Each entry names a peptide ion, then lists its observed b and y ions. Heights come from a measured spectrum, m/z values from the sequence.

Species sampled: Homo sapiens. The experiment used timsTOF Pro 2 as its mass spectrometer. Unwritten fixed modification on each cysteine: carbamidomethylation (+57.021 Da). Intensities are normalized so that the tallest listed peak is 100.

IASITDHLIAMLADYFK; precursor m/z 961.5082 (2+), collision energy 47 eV
457.245 53 y3
572.271 56 y4
601.319 68 b6
643.309 100 y5
738.378 81 b7
851.462 64 b8
958.470 65 y8
964.546 38 b9
1035.583 55 b10
1071.554 25 y9
1166.624 46 b11
1184.638 61 y10
1350.745 27 b13
1465.772 47 b14

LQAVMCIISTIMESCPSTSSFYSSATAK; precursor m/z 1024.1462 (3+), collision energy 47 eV
313.187 46 b3
412.255 100 b4
477.267 64 y5
543.296 38 b5
564.299 37 y6
667.317 49 y13 2+
703.327 54 b6
727.362 29 y7
747.332 6 y14 2+
790.849 7 y15 2+
816.411 56 b7
929.495 33 b8
961.463 43 y9
1048.495 38 y10
1149.542 18 y11
1230.658 30 b11
1236.574 39 y12
1333.627 43 y13
1361.699 6 b12
1580.690 35 y15

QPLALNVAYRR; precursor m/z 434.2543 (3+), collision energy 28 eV
331.220 25 y2
332.698 51 y5 2+
339.203 20 b3
389.720 98 y6 2+
446.262 91 y7 2+
481.780 100 y8 2+
494.283 21 y3
538.322 68 y9 2+
563.822 46 b10 2+
565.320 30 y4
586.849 50 y10 2+
664.389 19 y5
736.435 5 b7
778.432 39 y6
807.472 45 b8
891.516 25 y7
1075.637 34 y9

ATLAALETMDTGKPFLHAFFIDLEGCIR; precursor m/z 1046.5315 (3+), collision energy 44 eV
286.176 60 b3
357.213 89 b4
428.250 47 b5
448.234 35 y3
505.255 80 y4
541.334 52 b6
634.298 58 y5
670.377 39 b7
739.366 61 y12 2+
747.382 91 y6
771.425 100 b8
774.392 24 b15 2+
862.409 63 y7
869.443 21 y14 2+
899.464 72 b17 2+
934.982 79 b18 2+
975.493 61 y8
1008.517 74 b19 2+
1010.527 73 y17 2+
1017.492 48 b10
1082.051 47 b20 2+
1118.540 46 b11
1118.565 37 y19 2+
1122.561 46 y9
1138.593 59 b21 2+
1234.609 44 y21 2+
1269.630 38 y10
1299.130 54 y22 2+
1340.667 40 y11
1355.672 73 y23 2+
1391.191 77 y24 2+
1425.696 47 b26 2+
1426.709 55 y25 2+
1483.251 7 y26 2+

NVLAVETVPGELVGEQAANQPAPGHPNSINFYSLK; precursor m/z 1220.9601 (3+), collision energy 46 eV
327.203 98 b3
398.240 57 b4
497.308 82 b5
543.285 81 y9 2+
626.351 52 b6
826.467 46 b8
1182.615 60 y10
1276.648 64 y24 2+
1418.207 36 y27 2+
1582.786 100 y30 2+

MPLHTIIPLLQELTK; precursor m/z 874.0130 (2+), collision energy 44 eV
361.245 81 y3
490.287 51 y4
580.291 50 b5
618.346 69 y5
693.375 59 b6
731.430 49 y6
806.459 100 b7
844.514 45 y7
941.567 69 y8
1016.596 54 b9
1054.651 46 y9
1167.735 45 y10
1268.782 33 y11
1405.841 45 y12

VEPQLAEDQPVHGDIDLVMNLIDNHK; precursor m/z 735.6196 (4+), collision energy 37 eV
229.118 43 b2
398.215 43 y3
427.230 51 y7 2+
454.230 31 b4
492.750 48 y8 2+
513.242 35 y4
626.326 24 y5
672.333 35 b12 2+
739.410 43 y6
758.357 100 b14 2+
814.899 42 b15 2+
853.453 28 y7
965.496 30 y17 2+
984.493 25 y8
1101.031 4 b20 2+
1151.560 27 y20 2+
1196.646 29 y10

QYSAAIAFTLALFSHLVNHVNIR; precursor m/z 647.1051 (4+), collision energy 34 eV
402.246 52 y3
594.833 100 y10 2+
634.320 53 b6
668.368 65 y11 2+
724.910 67 y12 2+
760.428 81 y13 2+
816.970 73 y14 2+
851.485 56 y7
867.494 58 y15 2+
964.569 47 y8
976.547 81 y17 2+

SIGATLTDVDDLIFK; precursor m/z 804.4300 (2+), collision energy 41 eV
258.145 40 b3
294.181 28 y2
329.182 8 b4
407.265 23 y3
430.230 18 b5
520.349 11 y4
543.314 100 b6
635.376 7 y5
644.361 34 b7
750.403 50 y6
759.388 28 b8
849.472 29 y7
858.457 18 b9
964.499 50 y8
973.484 32 b10
1065.546 19 y9
1088.511 27 b11
1178.630 22 y10
1201.595 17 b12
1279.678 23 y11
1350.715 20 y12
1407.737 28 y13

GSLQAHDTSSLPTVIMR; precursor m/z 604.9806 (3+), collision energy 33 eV
358.710 36 y6 2+
419.243 29 y3
449.207 29 b9 2+
518.312 36 y4
619.360 23 y5
709.326 6 b7
714.369 24 y13 2+
716.412 100 y6
778.398 22 y14 2+
829.496 17 y7
878.457 16 y16 2+
897.406 12 b9
984.438 32 b10
1003.560 14 y9
1097.522 14 b11
1104.608 18 y10
1219.635 6 y11

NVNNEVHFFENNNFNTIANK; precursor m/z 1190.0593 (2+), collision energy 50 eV
332.193 100 y3
571.247 84 b5
807.374 55 b7
954.443 63 b8
1035.522 41 y9

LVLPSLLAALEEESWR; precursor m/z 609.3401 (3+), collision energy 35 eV
448.230 26 y3
510.329 36 b5
577.273 23 y4
623.413 46 b6
706.315 51 y5
736.497 20 b7
807.534 5 b8
835.358 100 y6
948.442 23 y7
1019.479 43 y8
1090.516 21 y9
1203.600 31 y10